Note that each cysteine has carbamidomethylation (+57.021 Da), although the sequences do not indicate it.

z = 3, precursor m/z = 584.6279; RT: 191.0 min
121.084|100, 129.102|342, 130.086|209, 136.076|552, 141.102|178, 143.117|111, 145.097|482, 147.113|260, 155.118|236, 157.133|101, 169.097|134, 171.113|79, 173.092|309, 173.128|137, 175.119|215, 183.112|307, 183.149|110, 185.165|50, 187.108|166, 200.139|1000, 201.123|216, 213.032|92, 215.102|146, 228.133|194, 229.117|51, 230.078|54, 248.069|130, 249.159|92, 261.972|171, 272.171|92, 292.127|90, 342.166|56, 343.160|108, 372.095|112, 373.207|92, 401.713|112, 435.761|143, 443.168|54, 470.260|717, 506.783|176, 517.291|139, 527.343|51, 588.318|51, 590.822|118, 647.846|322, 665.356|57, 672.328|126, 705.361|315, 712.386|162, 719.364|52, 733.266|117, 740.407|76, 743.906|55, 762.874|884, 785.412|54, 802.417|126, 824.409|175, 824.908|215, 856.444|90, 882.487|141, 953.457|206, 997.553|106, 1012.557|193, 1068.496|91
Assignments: imm. Y at 136.08; y1 at 175.12; a2 at 200.14; b2 at 228.13; y2 at 272.17; b3 at 343.16; y7^2 at 435.76; y8^2 at 517.29; y4 at 527.34; y9^2 at 590.82; y10^2 at 647.85; y11^2 at 705.36; y6-NH3 at 740.41; y12^2 at 762.87
Candidates, best first: {"NIDDNFYITEVRPR": "firm"}
PTMs: none; Monoisotopic mass: 1750.8638 Da; Share of listed intensity explained: 35%; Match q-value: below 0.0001

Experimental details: Biological source: Trichoplax sp. H2. Sample details: material: whole animals. Peptides were produced with trypsin as the protease. Run on Q Exactive, fragmented with HCD.